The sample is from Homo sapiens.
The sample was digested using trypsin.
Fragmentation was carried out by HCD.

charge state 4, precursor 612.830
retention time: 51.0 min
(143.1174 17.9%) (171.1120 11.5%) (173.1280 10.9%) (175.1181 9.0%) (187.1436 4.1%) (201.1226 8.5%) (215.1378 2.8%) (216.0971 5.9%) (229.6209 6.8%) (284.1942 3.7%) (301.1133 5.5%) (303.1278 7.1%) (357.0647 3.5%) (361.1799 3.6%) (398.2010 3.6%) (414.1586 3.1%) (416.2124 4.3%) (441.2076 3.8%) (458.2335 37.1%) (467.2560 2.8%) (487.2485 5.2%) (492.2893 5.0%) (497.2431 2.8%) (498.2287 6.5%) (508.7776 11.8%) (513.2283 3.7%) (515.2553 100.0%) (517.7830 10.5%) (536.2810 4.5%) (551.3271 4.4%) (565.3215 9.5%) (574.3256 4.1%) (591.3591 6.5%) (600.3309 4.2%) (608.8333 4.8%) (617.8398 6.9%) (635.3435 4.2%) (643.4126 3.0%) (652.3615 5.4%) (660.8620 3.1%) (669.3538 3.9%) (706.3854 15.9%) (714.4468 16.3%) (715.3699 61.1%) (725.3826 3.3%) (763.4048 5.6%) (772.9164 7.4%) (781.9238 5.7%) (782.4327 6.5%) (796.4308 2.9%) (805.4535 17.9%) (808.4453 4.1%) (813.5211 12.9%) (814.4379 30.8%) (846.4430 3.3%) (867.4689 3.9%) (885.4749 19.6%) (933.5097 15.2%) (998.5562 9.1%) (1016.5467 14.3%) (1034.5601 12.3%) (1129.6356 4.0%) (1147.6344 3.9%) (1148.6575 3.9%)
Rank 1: AVLAHVDVQTLSSQLAVTVGPGER isolated at M+1
Estimated probability: 0.55
Alternative assignments: AVLAHVDVQTLSSQ(deam)LAVTVGPGER (confidence 0.35)
The extra dalton could be deamidation or an isotope peak.
Precursor neutral mass: 2447.291 Da (M+1 peak)
Ion assignments for the first candidate: 143.1174 a2; 171.1120 b2; 173.1280 int(LS-CO); 175.1181 y1; 187.1436 int(TL-CO); 201.1226 int(LS); 215.1378 int(TL); 216.0971 int(SQ); 229.6209 y4++; 284.1942 b3; 303.1278 int(SSQ); 361.1799 y3; 416.2124 int(LSSQ); 441.2076 y4-NH3; 458.2335 y4; 467.2560 b9++; 492.2893 b5; 497.2431 y5-H2O; 498.2287 y5-NH3; 508.7776 b10-H2O++; 515.2553 y5; 517.7830 b10++; 565.3215 b11-H2O++; 574.3256 b11++; 591.3591 b6; 608.8333 b12-H2O++; 617.8398 b12++; 706.3854 b7; 715.3699 y7; 725.3826 b14++; 772.9164 b15-H2O++; 781.9238 b15++; 782.4327 b15++ iso1; 796.4308 y8-H2O; 805.4535 b8; 808.4453 b16-H2O++; 814.4379 y8; 867.4689 y9-H2O; 885.4749 y9; 933.5097 b9; 998.5562 y10; 1016.5467 b10-H2O; 1034.5601 b10; 1129.6356 b11-H2O; 1147.6344 b11